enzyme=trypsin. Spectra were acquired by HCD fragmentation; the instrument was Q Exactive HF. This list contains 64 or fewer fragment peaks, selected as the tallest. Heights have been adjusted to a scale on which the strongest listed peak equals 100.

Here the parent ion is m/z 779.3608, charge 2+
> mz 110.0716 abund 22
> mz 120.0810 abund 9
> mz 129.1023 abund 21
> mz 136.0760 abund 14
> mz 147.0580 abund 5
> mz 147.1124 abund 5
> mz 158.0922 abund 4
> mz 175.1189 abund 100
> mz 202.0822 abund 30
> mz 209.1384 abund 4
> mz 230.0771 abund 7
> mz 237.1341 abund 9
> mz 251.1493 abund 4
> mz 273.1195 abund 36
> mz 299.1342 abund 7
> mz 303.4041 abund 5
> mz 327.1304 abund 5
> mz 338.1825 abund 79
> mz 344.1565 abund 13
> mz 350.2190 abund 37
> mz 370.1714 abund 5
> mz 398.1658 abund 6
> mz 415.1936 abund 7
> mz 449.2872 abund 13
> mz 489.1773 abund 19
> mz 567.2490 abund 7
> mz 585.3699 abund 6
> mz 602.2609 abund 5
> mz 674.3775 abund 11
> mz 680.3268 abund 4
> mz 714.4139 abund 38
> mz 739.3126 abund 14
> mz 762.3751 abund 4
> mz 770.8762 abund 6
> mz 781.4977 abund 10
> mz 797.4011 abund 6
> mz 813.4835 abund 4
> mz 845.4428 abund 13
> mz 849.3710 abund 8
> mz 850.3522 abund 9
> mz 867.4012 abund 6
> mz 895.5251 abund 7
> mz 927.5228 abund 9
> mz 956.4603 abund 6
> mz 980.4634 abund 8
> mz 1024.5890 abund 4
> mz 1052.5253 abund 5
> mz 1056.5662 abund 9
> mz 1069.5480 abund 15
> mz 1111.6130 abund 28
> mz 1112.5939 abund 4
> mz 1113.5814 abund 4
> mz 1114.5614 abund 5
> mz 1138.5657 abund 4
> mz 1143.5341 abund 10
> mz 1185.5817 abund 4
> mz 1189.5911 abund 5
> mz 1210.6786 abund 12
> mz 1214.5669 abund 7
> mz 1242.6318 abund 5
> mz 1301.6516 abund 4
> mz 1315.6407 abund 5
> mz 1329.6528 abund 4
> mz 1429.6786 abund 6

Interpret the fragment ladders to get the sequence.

The precursor m/z of 779.3608 at charge 2+ translates to a neutral mass of 1556.707 Da.

y ladder, read from the C-terminal end, beginning with water plus a proton (19.018):
y1 175.1189: +156.1011 = R
y2 338.1825: +163.0636 = Y
y3 489.1773: +150.9948 = C(+47.98)
y4 602.2609: +113.0836 = L/I
y5 739.3126: +137.0517 = H
y7 980.4634: +241.1508 = a gap that could be L/I + Q
y8 1143.5341: +163.0707 = Y
y9 1214.5669: +71.0328 = A
Remaining mass between the last y ion and MH+: 343.15 = an unassigned stretch

b fragments, read from the N-terminus, starting with one proton (1.007):
b2 202.0822: +201.0749 = a gap that could be N + S
b3 273.1195: +71.0373 = A
b4 344.1565: +71.0370 = A
b5 415.1936: +71.0371 = A
b ion 956.4603: +541.2667 = an unassigned stretch
b ion 1069.5480: +113.0877 = L/I
How far from the last b ion to MH+ minus water? 470.16 = an unassigned stretch

Together the steps give [gap 201.0749]AAAY[gap 241.1508]HLC[+47.9847]YR, with each open stretch written as its mass. L stands for leucine or isoleucine, which have the same mass.

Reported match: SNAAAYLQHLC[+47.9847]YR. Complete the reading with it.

The gap of 201.0749 is SN, calculated 201.075.
The gap of 241.1508 is LQ, calculated 241.143.
Whole peptide: calculated 1556.704 Da, measured 1556.707.

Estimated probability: 90%
Fragment matches:
y1: 175.1189
y2: 338.1825
b3: 273.1195
b2: 202.0822
Imm-H: 110.0716
y3: 489.1773
b10: 1069.5480
y5: 739.3126
Imm-Y: 136.0760
b4: 344.1565
y8: 1143.5341
y6-NH3: 850.3522
y7: 980.4634
y9: 1214.5669
b5: 415.1936
b5-NH3: 398.1658
b9: 956.4603
y4: 602.2609
b4-NH3: 327.1304
b10-NH3: 1052.5253
y1-NH3: 158.0922
int HL: 251.1493